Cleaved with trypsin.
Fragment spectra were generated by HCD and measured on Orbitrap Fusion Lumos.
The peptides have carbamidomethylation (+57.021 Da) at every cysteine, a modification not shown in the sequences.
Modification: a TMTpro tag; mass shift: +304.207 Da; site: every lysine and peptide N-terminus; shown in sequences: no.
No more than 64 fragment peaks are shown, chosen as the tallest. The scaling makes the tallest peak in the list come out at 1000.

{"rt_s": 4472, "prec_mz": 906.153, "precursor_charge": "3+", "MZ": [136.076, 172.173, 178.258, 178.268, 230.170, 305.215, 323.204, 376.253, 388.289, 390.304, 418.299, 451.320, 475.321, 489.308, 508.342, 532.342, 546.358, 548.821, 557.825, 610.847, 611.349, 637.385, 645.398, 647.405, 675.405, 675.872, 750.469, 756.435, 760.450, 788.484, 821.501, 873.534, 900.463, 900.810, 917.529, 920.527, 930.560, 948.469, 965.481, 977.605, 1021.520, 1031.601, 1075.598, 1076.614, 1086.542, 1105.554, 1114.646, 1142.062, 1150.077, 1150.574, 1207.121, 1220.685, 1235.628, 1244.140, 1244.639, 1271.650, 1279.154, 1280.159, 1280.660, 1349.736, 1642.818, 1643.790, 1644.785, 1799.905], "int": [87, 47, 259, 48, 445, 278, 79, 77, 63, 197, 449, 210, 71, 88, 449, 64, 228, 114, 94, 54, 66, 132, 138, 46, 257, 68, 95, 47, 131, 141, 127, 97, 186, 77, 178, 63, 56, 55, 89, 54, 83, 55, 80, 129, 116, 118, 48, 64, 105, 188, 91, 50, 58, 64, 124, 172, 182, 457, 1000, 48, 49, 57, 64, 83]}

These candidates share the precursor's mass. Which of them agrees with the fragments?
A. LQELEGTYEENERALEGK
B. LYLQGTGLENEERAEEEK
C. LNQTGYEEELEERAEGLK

A.

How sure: confident, 99%
Ions assigned:
136.076 → Y immonium
305.215 → cleaved tag
390.304 → a1
418.299 → b1
451.320 → y1
489.308 → y6++
508.342 → y2
546.358 → b2
610.847 → y8++
611.349 → y8++ isotope
637.385 → y3
647.405 → a3
675.405 → b3
750.469 → y4
788.484 → b4
821.501 → y5
900.463 → y13++
917.529 → b5
948.469 → b13++
977.605 → y6
1021.520 → y15++
1075.598 → b7
1150.077 → y17++
1150.574 → y17++ isotope
1220.685 → y8
1349.736 → y9
1799.905 → y13